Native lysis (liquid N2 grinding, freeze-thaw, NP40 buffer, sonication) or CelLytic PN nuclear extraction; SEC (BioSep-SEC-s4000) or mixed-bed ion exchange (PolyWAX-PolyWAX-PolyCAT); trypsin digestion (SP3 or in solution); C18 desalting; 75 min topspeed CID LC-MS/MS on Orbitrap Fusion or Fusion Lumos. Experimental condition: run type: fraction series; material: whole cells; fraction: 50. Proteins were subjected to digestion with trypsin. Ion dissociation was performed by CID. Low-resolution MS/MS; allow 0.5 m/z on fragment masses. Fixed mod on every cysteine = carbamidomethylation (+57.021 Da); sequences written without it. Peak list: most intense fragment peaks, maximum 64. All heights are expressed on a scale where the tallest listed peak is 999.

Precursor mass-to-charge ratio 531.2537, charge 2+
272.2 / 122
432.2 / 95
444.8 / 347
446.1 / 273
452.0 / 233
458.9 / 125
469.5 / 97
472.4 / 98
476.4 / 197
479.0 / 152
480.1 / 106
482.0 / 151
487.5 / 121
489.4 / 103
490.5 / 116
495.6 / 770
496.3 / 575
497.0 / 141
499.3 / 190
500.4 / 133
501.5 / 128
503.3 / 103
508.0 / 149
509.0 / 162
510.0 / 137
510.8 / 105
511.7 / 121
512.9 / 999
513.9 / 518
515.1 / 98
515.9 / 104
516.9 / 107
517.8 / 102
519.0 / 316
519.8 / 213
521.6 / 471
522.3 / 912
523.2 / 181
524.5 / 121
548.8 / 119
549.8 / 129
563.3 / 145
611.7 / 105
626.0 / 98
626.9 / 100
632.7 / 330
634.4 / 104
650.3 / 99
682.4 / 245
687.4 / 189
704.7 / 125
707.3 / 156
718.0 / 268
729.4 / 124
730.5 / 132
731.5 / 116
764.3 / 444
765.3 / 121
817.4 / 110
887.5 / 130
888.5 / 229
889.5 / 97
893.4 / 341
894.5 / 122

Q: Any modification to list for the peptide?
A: No.

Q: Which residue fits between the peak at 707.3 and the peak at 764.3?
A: The gap comes to 57.0. The residue that fits is glycine (G), residue mass 57.0.

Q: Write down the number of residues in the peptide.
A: 11 residues.

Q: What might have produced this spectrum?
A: APEGGSSGFPR 99%

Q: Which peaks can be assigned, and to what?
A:
mz,ion
272.2,y2
476.4,y4
495.6,y10++
499.3,b6
522.3,prec-H2O++
563.3,y5
650.3,y6
707.3,y7
764.3,y8
765.3,y8 M+1
893.4,y9
894.5,y9 M+1

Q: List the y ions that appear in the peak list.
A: y2, y4, y5, y6, y7, y8, y9 and y10.

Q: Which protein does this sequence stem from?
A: RNA helicase (CHLRE_03g158750v5, A0A2K3DW82), residues 26 to 36.

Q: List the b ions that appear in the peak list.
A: b6.